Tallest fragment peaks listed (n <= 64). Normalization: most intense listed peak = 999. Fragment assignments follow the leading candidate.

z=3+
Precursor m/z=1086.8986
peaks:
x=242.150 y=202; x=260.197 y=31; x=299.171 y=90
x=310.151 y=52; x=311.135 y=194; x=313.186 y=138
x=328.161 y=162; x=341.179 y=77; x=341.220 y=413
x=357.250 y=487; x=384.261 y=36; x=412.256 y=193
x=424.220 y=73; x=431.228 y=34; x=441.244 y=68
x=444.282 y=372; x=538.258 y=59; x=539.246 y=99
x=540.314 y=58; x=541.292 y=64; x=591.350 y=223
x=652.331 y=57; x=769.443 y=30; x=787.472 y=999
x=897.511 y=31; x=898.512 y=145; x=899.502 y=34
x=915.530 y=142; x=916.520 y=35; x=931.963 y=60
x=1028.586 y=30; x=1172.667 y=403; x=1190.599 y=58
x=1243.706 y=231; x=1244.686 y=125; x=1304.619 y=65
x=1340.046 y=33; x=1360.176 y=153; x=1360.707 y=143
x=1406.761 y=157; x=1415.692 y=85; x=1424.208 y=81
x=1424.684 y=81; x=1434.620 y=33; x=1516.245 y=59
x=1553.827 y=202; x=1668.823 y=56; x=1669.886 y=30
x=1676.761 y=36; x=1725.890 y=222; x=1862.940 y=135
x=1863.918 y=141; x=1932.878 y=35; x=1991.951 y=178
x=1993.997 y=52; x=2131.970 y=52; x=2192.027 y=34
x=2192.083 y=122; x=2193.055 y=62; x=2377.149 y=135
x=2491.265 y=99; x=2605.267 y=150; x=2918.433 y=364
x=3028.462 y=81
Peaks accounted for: 260.197 [y2] | 357.250 [y3] | 444.282 [y4] | 591.350 [y5] | 787.472 [y7] | 915.530 [y8] | 1172.667 [y11] | 1243.706 [y12] | 1406.761 [y13] | 1553.827 [y14] | 1725.890 [y16] | 1862.940 [y17] | 2192.083 [y20] | 2491.265 [y22] | 1360.176 [y24^2+] | 1424.208 [y25^2+] | 341.220 [b3] | 412.256 [b4] | 540.314 [b5] | 897.511 [y8-H2O] | 898.512 [y8-NH3] | 1415.692 [y25-NH3^2+] | 384.261 [a4] | 242.150 [int LQ] | 299.171 [int GIQ] | 313.186 [int LQA] | 328.161 [int QAQ] | 431.228 [int PVFS] | 441.244 [int LQAQ]
Peptide candidates: {"VLQAQLDLWTVEHGDFYASGIQPVFSPLK": "99%"}
Mods: none; Elemental formula: C153H228N36O43; Matched intensity: 67%; Backbone bonds with an ion: 17 of 28; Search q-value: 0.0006; Precursor neutral mass: 3257.674 Da

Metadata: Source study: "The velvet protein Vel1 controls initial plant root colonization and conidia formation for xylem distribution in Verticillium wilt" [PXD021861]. Species of origin: Verticillium dahliae JR2. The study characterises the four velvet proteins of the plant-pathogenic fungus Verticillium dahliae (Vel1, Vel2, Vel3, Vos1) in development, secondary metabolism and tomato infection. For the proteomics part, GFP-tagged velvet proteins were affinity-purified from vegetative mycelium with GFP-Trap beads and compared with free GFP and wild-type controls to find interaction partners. Mycelium grown 72 h in potato dextrose medium; lysate GFP-Trap pull-down, glycine elution, chloroform-methanol precipitation, RapiGest, trypsin digestion, StageTip cleanup; nanoLC on PepMap C18 50 cm column, Q Exactive HF, HCD, label-free quantification. Sample details: strain: JR2; material: mycelium; medium: potato dextrose medium; time: 72 h growth; extract: GFP-Trap affinity pull-down. Protease used: trypsin. Tandem mass spectra were obtained on Q Exactive HF. The software merged each recognised isotope cluster into one peak at charge 1.